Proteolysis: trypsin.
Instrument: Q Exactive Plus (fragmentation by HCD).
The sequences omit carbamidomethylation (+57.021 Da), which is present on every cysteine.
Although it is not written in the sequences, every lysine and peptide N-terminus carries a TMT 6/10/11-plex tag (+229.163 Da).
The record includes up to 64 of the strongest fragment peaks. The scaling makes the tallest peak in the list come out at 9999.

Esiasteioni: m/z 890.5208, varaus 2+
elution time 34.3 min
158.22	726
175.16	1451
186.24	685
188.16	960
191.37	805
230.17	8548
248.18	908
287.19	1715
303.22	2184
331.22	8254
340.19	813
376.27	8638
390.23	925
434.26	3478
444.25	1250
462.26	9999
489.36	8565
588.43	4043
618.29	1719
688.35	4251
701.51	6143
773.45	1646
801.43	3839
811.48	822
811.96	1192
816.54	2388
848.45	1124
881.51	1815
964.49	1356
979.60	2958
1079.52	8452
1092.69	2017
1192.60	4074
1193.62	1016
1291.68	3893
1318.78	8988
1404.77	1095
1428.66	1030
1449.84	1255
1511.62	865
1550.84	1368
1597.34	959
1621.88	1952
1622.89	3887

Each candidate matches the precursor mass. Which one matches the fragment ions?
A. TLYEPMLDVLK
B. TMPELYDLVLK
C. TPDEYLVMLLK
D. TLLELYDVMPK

Select B (TMPELYDLVLK).

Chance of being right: 99%
Fragment matches: 376.27 (y1) | 489.36 (y2) | 588.43 (y3) | 701.51 (y4) | 816.54 (y5) | 979.60 (y6) | 1092.69 (y7) | 1318.78 (y9) | 331.22 (b1) | 462.26 (b2) | 688.35 (b4) | 801.43 (b5) | 964.49 (b6) | 1079.52 (b7) | 1192.60 (b8) | 1291.68 (b9) | 1404.77 (b10) | 444.25 (b2-18) | 303.22 (a1) | 434.26 (a2) | 881.51 (precursor-18^2) | 230.17 (whole tag)